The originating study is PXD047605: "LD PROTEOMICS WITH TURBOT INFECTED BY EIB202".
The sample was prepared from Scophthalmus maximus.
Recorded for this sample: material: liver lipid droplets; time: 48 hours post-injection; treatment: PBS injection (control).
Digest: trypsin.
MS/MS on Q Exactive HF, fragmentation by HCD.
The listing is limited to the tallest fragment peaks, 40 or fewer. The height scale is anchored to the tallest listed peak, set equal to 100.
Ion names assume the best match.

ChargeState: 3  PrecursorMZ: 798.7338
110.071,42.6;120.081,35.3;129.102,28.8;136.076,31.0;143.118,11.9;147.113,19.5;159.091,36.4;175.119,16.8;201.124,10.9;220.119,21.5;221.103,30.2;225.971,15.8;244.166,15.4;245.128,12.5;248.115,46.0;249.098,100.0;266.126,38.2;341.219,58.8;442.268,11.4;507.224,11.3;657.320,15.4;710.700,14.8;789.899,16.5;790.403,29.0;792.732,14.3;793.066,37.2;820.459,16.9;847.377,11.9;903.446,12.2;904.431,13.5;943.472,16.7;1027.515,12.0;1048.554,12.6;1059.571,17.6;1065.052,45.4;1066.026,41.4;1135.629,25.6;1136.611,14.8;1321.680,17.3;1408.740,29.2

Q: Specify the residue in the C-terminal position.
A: Lysine, symbol K.

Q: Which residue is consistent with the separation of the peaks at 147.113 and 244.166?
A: A residue mass of 97.053, that of proline (P), matches the observed gap of 97.053.

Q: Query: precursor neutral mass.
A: With 1.00728 as the proton mass, (m/z − 1.00728) × 3 = 2393.180 Da.

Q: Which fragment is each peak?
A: 147.113: y1, 244.166: y2, 341.219: y3, 442.268: y4, 820.459: y7, 1135.629: y10, 1321.680: y11, 1408.740: y12, 1065.052: y18(2+), 266.126: b2, 657.320: b5, 129.102: y1-H2O, 248.115: b2-H2O, 249.098: b2-NH3, 847.377: b14-H2O(2+), 904.431: b15-NH3(2+), 792.732: precursor-H2O(3+), 793.066: precursor-NH3(3+), 201.124: IS internal, 245.128: PF internal, 507.224: PFFD internal, 110.071: imm(H), 120.081: imm(F), 159.091: imm(W)

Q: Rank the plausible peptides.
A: QHPFFDTISWSDLHLQTPPK
Estimated confidence: 0.99